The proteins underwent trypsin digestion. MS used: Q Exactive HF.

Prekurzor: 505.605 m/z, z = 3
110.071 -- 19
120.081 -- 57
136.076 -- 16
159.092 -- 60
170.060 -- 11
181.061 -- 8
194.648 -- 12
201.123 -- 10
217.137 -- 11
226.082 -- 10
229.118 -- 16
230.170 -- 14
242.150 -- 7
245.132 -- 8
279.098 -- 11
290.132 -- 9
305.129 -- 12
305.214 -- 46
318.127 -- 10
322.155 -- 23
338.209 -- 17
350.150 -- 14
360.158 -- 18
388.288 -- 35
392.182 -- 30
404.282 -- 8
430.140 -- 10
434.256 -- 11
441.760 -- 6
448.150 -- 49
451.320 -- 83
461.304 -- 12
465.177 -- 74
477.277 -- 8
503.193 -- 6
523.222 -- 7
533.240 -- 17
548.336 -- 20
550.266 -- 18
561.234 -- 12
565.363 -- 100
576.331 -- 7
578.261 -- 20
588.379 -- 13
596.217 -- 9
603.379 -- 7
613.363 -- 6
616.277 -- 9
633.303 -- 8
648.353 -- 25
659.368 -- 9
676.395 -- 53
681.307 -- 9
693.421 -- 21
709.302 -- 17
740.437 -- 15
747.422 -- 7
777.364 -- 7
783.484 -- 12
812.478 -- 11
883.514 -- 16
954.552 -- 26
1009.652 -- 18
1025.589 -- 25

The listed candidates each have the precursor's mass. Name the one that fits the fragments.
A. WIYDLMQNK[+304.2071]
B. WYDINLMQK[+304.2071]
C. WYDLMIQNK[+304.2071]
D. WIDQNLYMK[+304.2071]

Option C: WYDLMIQNK[+304.2071]. b and y ions matched to peaks: 4 for A, 4 for B, 7 for C and 1 for D.

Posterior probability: 99%
Fragment annotation:
136.08 → Imm-Y
159.09 → Imm-W
305.21 → intact tag
322.16 → a2
350.15 → b2
360.16 → int DLM
392.18 → int YDL
451.32 → y1
465.18 → b3
523.22 → int YDLM
548.34 → y2-NH3
550.27 → a4
565.36 → y2
578.26 → b4
676.40 → y3-NH3
681.31 → a5
693.42 → y3
709.30 → b5